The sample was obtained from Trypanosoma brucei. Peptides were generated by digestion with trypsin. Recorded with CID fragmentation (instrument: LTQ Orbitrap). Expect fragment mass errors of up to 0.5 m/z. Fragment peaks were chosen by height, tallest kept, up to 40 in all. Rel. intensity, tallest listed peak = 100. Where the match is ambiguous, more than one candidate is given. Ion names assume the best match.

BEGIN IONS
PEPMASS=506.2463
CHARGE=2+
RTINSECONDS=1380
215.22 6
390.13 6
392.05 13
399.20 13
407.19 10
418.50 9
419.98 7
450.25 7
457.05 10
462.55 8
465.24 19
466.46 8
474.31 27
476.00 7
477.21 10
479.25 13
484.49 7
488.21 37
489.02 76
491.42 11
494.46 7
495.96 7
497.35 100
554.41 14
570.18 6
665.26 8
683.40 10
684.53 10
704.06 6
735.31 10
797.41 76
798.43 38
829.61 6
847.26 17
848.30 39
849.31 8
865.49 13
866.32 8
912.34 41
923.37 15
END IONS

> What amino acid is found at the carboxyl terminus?
K, that is, lysine.

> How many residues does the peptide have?
8 amino acid residues.

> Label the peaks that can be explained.
ion	m/z
y3+	407.19
y4+	554.41
y5+	683.40
y6+	797.41
y6++	399.20
y7+	912.34
y7++	457.05
b2+	215.22
b7+	865.49
b6-NH3+	735.31
b7-H2O+	847.26
b7-NH3+	848.30
parent-H2O++	497.35
y6+ isotope	798.43
b7-NH3+ isotope	849.31
b7+ isotope	866.32

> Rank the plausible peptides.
{"VDNEM(+15.99)FLK": "99%"}